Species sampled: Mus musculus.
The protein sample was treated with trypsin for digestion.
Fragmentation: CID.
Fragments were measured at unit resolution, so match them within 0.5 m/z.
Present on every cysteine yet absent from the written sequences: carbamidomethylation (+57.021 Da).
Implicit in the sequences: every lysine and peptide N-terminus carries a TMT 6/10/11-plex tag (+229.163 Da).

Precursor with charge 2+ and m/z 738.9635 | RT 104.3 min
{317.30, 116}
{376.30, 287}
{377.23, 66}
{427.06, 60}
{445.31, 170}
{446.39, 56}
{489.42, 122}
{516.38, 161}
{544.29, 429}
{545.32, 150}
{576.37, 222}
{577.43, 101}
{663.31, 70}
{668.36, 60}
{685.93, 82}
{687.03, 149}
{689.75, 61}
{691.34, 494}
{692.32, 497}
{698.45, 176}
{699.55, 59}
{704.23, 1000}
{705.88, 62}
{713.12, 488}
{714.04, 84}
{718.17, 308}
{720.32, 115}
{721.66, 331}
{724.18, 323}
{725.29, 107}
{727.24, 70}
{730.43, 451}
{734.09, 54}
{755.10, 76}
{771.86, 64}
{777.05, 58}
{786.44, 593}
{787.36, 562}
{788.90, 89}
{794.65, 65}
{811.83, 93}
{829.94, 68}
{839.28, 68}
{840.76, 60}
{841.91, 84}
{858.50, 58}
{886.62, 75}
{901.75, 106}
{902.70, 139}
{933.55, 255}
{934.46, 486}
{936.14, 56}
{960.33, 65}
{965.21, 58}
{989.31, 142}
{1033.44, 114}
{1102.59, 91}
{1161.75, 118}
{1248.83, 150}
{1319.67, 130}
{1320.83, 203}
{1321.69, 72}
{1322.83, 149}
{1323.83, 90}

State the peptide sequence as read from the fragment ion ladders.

Neutral mass 1475.912 Da (precursor m/z 738.9635, 2+).

y ladder from the C-terminus, baseline water + proton = 19.018:
y1 376.30: +357.28 = K(+229.16)
y2 489.42: +113.12 = L/I
y3 576.37: +86.95 = S
y5 786.44: +210.07 = possibly L/I + P
y6 933.55: +147.11 = F
Last y ion to whole peptide (MH+): 543.37 = possibly Q + W, after taking off the terminal +229.16

b ladder from the N-terminus, baseline proton = 1.007:
b1 317.30: +316.29 = S with the terminal +229.16
b2 445.31: +128.01 = Q
b3 544.29: +98.98 = V
b4 691.34: +147.05 = F

Reading, N- to C-terminus: SQVF<210.07>SLK (unresolved stretches are given as masses). Read L as L or I.

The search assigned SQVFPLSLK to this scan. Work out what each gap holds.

210.07 Da is PL, whose residues add up to 210.137.
Peptide mass: 1475.912 Da (calculated).

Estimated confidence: 99%
Annotated peaks:
mz,ion
317.30,b1
376.30,y1
377.23,y1 M+1
445.31,b2
446.39,b2 M+1
489.42,y2
516.38,a3
544.29,b3
545.32,b3 M+1
576.37,y3
577.43,y3 M+1
663.31,a4
691.34,b4
786.44,y5
933.55,y6